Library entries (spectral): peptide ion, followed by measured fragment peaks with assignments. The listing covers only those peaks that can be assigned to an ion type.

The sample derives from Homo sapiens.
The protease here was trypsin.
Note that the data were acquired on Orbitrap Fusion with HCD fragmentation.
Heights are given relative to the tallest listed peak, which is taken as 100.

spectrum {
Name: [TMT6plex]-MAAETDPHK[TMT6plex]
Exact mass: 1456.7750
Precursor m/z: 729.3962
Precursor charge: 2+
Mass,relative abundance [%],Ion
230.170,66,intact tag
235.119,8,internal PH
333.216,17,a1
361.211,18,b1
376.275,41,y1
404.251,6,a2
432.247,16,b2
503.288,13,b3
513.336,12,y2
610.387,100,y3
632.332,12,b4
733.380,8,b5
830.399,4,b6-H2O
848.401,74,b6
}
Certainty: 0.99

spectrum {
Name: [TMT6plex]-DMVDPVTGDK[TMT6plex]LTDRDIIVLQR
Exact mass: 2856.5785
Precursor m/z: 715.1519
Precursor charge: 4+
Mass,relative abundance [%],Ion
175.119,32,y1
230.170,23,intact tag
345.196,14,b1
476.236,16,b2
506.817,18,y8²⁺
515.329,6,y4
567.019,17,y12³⁺
575.305,13,b3
690.332,100,b4
706.374,6,b15³⁺
723.426,47,y17³⁺
741.497,11,y6
815.447,6,b11²⁺
856.520,8,y7
936.049,6,y14²⁺
986.569,14,y15²⁺
1084.636,10,y17²⁺
}
Certainty: 0.99